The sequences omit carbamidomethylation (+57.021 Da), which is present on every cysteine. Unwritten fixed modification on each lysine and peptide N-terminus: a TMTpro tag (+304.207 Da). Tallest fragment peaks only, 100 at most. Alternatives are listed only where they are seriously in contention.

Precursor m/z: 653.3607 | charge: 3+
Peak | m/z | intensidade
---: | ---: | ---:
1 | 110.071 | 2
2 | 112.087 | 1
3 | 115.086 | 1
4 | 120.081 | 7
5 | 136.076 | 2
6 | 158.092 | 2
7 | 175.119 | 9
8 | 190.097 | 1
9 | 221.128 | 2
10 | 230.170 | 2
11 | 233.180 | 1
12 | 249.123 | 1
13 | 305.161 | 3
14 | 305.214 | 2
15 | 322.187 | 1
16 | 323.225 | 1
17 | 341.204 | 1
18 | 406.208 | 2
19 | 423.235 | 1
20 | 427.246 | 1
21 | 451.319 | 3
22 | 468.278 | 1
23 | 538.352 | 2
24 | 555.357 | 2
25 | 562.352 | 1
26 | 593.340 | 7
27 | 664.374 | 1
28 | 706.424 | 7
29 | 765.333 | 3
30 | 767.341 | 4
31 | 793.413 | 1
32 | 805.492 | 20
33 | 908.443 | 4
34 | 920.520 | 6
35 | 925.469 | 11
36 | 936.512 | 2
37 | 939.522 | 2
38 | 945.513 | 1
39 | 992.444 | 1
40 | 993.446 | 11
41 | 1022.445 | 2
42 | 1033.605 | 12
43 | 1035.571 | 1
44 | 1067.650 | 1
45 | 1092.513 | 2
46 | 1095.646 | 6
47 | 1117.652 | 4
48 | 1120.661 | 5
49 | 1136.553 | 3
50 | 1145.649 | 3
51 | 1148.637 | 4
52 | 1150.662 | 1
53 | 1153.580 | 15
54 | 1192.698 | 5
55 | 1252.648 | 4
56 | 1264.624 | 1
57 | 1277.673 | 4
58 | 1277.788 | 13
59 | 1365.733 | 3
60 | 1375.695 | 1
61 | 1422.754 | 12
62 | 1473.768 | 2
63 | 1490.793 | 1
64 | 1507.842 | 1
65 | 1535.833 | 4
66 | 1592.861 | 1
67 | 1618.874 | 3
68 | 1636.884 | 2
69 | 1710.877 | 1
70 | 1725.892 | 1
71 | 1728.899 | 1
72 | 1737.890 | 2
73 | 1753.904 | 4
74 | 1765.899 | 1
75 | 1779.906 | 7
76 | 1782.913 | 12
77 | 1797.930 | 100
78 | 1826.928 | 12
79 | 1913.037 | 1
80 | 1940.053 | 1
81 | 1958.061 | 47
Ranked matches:
1. YGREDLDVLGLTFR | 0.99
Modifications: only the fixed ones; Elemental formula: C82[13C]7H141N21[15N]2O26; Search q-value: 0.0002; Precursor neutral mass: 1957.060 Da; Residues whose order the peaks leave open: G2-R3
Interpreted peaks: {"y1": 175.119, "y2": 322.187, "y3": 423.235, "y5": 593.340, "y6": 706.424, "y7": 805.492, "y8": 920.520, "y9": 1033.605, "y10": 1148.637, "y11": 1277.673, "y13": 1490.793, "b1": 468.278, "b3++": 341.204, "b5": 925.469, "b7": 1153.580, "b8": 1252.648, "b9": 1365.733, "b10": 1422.754, "b11": 1535.833, "b12": 1636.884, "y1-NH3": 158.092, "y2-NH3": 305.161, "y3-NH3": 406.208, "y13-NH3": 1473.768, "b3-NH3": 664.374, "b4-NH3": 793.413, "b5-NH3": 908.443, "b7-NH3": 1136.553, "b12-H2O": 1618.874, "a11": 1507.842, "prec": 1958.061, "immonium R-NH3": 112.087, "immonium F": 120.081, "immonium Y": 136.076, "whole tag": 305.214}

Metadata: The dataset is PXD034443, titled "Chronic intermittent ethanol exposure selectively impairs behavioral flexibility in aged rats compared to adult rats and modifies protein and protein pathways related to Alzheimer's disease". The specimen is from Rattus norvegicus. Experimental condition: material: hippocampus; time: aged (70 weeks old at start); tmt mix: ethanol gavage and water gavage rats; fraction: 17. The sample was digested using trypsin. The instrument was Q Exactive HF.